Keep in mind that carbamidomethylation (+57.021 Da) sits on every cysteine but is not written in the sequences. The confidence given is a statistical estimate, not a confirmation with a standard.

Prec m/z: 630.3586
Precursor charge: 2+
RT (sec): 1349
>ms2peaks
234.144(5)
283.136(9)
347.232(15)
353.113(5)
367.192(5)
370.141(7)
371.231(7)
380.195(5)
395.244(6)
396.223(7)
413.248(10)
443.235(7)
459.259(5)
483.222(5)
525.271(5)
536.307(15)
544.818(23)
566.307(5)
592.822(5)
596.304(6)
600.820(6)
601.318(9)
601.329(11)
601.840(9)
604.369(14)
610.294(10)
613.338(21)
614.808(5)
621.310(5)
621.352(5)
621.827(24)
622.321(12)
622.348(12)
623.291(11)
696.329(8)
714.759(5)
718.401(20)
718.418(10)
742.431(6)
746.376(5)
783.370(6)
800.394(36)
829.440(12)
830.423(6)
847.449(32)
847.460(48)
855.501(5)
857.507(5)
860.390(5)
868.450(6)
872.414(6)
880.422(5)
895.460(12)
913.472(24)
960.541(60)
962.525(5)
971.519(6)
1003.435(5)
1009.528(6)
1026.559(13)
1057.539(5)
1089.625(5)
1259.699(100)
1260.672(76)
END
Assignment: GNKIENGSIISK (0.99)
Modifications: none; Chemical formula: C53H94N16O19; Precursor error: +11.5 ppm; Explained intensity: 57%; Bonds covered: 9 of 11; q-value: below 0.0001; Protein's organism: Chryseobacterium nematophagum; Residues the ladder does not order: G7-S8, S11-K12
Fragment ions:
234.144: y2
283.136: b3-NH3
347.232: y3
371.231: internal KIE
395.244: b4-H2O
396.223: b4-NH3
413.248: b4
525.271: b5-NH3
536.307: y10-NH3 2+
544.818: y10 2+
601.840: y11 2+
604.369: y6
621.352: p-H2O 2+
621.827: p-NH3 2+
696.329: b7-NH3
718.401: y7
783.370: b8-NH3
800.394: b8
829.440: y8-H2O
830.423: y8-NH3
847.449: y8
895.460: b9-H2O
913.472: b9
960.541: y9
1009.528: b10-NH3
1026.559: b10
1259.699: p

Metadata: Sampled organism(s): Chryseobacterium nematophagum. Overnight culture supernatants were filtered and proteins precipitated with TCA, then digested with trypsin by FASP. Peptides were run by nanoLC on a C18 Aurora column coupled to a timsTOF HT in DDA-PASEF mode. Sample conditions: material: culture supernatant (secreted proteins); genotype: wild type; time: overnight culture; extract: TCA precipitation. Digested with trypsin. The measurements were made on timsTOF HT.